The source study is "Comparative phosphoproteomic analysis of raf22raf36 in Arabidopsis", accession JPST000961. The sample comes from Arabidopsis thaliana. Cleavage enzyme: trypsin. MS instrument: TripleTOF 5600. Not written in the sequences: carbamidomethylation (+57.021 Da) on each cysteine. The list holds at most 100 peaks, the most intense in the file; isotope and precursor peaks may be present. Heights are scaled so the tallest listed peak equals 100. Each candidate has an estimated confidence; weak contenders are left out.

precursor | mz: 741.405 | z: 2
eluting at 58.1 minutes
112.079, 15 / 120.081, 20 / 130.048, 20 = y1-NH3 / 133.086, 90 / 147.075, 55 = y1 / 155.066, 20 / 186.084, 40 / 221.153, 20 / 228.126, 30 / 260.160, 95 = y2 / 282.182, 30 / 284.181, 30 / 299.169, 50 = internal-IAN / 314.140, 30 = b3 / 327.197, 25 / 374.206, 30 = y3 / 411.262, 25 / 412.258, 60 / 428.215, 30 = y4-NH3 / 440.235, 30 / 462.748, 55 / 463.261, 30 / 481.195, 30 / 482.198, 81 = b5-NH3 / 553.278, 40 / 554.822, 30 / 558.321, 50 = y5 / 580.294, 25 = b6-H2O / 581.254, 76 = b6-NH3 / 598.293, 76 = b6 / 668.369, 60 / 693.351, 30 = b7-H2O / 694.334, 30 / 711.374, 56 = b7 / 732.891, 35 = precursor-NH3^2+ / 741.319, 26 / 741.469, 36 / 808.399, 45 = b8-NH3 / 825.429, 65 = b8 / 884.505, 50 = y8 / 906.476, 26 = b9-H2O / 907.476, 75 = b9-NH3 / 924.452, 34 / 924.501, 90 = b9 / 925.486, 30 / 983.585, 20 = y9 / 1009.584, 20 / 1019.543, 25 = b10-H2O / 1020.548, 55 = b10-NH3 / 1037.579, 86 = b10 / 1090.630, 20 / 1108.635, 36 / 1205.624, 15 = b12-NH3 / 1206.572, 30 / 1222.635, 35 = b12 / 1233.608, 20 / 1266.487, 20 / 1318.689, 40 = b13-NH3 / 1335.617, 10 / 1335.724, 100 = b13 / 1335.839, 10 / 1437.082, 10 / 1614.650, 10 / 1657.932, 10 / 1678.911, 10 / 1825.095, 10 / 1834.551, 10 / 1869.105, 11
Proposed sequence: QNANAVLNVIANLQ, 99%
PTMs: none | Elemental formula: C63H108N20O21 | Explained intensity: 58% | Bond coverage: 10 of 13 | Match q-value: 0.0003 | Termini: one end was not made by the enzyme | Residues the ladder does not order: Q1-A3, N4-A5